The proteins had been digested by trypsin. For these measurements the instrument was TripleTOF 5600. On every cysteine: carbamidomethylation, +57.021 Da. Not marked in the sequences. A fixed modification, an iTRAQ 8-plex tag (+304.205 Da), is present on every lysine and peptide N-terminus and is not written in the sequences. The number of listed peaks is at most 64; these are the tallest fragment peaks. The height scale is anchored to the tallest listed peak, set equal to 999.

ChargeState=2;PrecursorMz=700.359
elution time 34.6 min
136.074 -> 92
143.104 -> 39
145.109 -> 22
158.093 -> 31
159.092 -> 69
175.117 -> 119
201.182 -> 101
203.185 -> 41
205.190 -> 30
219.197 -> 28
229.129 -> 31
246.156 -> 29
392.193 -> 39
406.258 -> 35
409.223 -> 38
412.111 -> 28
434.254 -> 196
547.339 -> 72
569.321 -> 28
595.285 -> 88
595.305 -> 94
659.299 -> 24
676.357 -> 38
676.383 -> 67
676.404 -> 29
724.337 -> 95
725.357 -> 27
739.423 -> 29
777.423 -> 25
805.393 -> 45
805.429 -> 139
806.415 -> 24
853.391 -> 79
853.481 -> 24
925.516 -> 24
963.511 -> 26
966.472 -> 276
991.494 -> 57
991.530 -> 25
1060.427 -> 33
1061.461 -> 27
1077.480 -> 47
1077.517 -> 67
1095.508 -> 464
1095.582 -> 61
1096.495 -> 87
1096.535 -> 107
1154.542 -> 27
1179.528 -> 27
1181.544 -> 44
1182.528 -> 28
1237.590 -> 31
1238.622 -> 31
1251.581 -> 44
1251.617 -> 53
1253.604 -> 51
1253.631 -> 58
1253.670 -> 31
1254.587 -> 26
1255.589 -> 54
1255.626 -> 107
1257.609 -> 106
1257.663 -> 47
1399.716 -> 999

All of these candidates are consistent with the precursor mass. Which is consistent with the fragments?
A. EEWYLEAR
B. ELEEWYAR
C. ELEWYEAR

Choose B, ELEEWYAR. How many b and y ions does each candidate match? 4 for A, 12 for B and 8 for C.

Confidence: 99%
Assignments: 1399.716 precursor, 966.472 y7, 434.254 b1, 805.429 b4, 175.117 y1, 724.337 y5, 595.305 y4, 136.074 immonium Y, 853.391 y6, 547.339 b2, 159.092 immonium W, 676.383 b3, 991.494 b5, 392.193 y3-NH3, 409.223 y3, 406.258 a1, 229.129 y2-NH3, 158.093 y1-NH3, 246.156 y2, 963.511 a5